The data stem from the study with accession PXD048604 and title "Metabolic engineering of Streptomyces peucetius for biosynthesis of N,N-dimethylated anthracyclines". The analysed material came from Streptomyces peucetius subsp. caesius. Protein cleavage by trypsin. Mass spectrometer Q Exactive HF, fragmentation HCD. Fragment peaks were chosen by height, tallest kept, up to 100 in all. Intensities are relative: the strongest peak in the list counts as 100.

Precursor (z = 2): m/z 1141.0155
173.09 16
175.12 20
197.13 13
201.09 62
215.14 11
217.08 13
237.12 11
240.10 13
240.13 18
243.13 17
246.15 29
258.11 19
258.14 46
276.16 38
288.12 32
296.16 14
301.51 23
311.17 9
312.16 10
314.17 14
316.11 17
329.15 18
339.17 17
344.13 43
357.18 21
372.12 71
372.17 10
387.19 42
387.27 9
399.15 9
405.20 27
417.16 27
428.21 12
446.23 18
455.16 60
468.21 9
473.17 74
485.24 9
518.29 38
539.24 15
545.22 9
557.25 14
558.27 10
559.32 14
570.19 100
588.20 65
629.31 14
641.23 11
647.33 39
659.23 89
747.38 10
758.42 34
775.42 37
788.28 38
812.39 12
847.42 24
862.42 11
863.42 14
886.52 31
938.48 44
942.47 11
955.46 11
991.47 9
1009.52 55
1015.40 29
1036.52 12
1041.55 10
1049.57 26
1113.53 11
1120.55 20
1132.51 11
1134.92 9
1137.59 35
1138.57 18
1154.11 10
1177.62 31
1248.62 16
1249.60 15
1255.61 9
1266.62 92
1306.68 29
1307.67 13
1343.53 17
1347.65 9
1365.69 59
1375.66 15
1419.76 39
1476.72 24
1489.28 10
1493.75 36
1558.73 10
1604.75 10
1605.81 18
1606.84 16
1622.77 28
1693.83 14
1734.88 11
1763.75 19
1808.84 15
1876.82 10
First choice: C[+39.9949]DITDAEQVEQAYKEIEEK - moderate
Matched peaks: 173.09: internal AE-CO, 197.13: internal IT-H2O, 201.09: internal AE, 215.14: internal IT, 217.08: internal TD, 240.10: internal EQ-H2O, 243.13: internal EI, 258.11: internal EQ, 258.14: y2-H2O, 276.16: y2, 288.12: internal TDA, 316.11: internal DAE, 329.15: internal AEQ, 339.17: internal EQV-H2O, 344.13: a3, 357.18: internal EQV, 372.12: b3, 387.19: y3-H2O, 405.20: y3, 417.16: internal TDAE, 428.21: internal AEQV, 455.16: b4-H2O, 473.17: b4, 485.24: internal QVEQ, 518.29: y4, 570.19: b5-H2O, 588.20: b5, 629.31: y5-H2O, 641.23: b6-H2O, 647.33: y5, 659.23: b6, 747.38: y12++, 775.42: y6, 788.28: b7, 847.42: y14++, 938.48: y7, 955.46: y16++, 1009.52: y8, 1015.40: b9, 1120.55: y9-NH3, 1132.51: prec-NH3++, 1137.59: y9, 1248.62: y10-H2O, 1249.60: y10-NH3, 1266.62: y10, 1343.53: b12, 1365.69: y11, 1476.72: y12-NH3, 1493.75: y12, 1622.77: y13, 1693.83: y14, 1763.75: b15, 1808.84: y15, 1876.82: b16